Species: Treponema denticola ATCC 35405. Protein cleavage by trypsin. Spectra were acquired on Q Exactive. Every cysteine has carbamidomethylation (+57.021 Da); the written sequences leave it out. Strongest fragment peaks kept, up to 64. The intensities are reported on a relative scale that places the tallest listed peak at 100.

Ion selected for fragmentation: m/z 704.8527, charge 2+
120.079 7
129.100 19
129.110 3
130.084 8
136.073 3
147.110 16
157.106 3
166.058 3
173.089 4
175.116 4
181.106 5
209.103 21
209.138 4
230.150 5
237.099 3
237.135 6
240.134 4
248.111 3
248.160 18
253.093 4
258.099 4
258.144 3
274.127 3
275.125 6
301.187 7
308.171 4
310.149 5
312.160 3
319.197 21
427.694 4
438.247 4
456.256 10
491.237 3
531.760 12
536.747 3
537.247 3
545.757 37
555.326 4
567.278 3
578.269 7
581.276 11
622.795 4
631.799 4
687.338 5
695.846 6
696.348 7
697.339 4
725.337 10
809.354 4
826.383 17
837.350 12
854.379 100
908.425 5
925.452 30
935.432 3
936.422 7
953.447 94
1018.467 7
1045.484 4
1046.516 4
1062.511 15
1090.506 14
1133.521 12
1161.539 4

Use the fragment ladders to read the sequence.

Precursor neutral mass is 1407.691 Da (m/z 704.8527, charge state 2+).

Series: y; read from: C-terminus; start: water plus a proton (19.018):
y1 147.110: +128.092 = K
y2 248.160: +101.050 = T
y3 319.197: +71.037 = A
y4 456.256: +137.059 = H
y5 555.326: +99.070 = V
MH+ - last y ion: 853.37 = a gap (residues unknown)

Starting from a proton (1.007), the b series reads from the N-terminus:
b? 491.237: +490.230 = a gap (residues unknown)
b? 578.269: +87.032 = S
b? 725.337: +147.068 = F
b? 854.379: +129.042 = E
b? 953.447: +99.068 = V
b? 1090.506: +137.059 = H
b? 1161.539: +71.033 = A
What remains between the final b ion and the whole peptide (MH+, less water)? 229.15 = maybe K + T; order not shown

Sequence with mass gaps: <gap 490.230>SFEVHATK.

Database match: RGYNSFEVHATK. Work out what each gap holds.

490.230 Da is RGYN, whose residues add up to 490.229.
Calculated mass 1407.690 Da; observed 1407.691 Da.

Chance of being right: 0.99
Peak annotations: 854.379: b7, 953.447: b8, 545.757: b9 2+, 925.452: a8, 319.197: y3, 209.103: int(HA), 248.160: y2, 826.383: a7, 147.110: y1, 1062.511: a9, 1090.506: b9, 837.350: b7-NH3, 581.276: b10 2+, 725.337: b6, 456.256: y4, 130.084: y1-NH3, 120.079: F immonium, 936.422: b8-NH3, 578.269: b5, 696.348: prec-H2O 2+ M+1, 301.187: y3-H2O, 237.135: int(VH), 695.846: prec-H2O 2+, 230.150: y2-H2O, 310.149: int(HAT), 697.339: a6, 427.694: b7 2+, 438.247: y4-H2O, 308.171: int(VHA), 209.138: int(VH-CO), 622.795: b11-H2O 2+, 1161.539: b10, 555.326: y5, 631.799: b11 2+, 136.073: Y immonium, 935.432: b8-H2O, 537.247: b9-NH3 2+, 491.237: b4, 536.747: b9-H2O 2+